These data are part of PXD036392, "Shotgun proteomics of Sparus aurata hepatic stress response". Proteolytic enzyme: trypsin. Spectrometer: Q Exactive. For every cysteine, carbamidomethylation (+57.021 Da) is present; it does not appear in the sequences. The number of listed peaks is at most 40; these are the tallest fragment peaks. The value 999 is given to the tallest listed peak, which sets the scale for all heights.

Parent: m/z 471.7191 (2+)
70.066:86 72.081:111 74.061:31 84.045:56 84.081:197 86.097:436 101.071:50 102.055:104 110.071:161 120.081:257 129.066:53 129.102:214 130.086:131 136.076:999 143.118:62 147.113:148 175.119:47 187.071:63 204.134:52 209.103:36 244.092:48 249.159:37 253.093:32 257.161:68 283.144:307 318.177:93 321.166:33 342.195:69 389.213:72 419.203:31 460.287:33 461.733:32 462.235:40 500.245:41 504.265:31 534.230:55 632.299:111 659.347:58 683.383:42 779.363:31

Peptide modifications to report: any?
No.

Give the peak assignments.
y1 +K at 147.113, y2 +G at 204.134, y3 +N at 318.177, y4 +A at 389.213, y6 +DQ at 632.299, y7 +F at 779.363, y1-H2O at 129.102, y1-NH3 at 130.086, y5-NH3 at 500.245, a2 at 283.144, int. DQ at 244.092, immonium Q-NH3 at 84.045, immonium K-NH3 at 84.081, immonium Q at 101.071, immonium F at 120.081, immonium Y at 136.076

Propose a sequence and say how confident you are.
{"YFDQANGK": 0.99}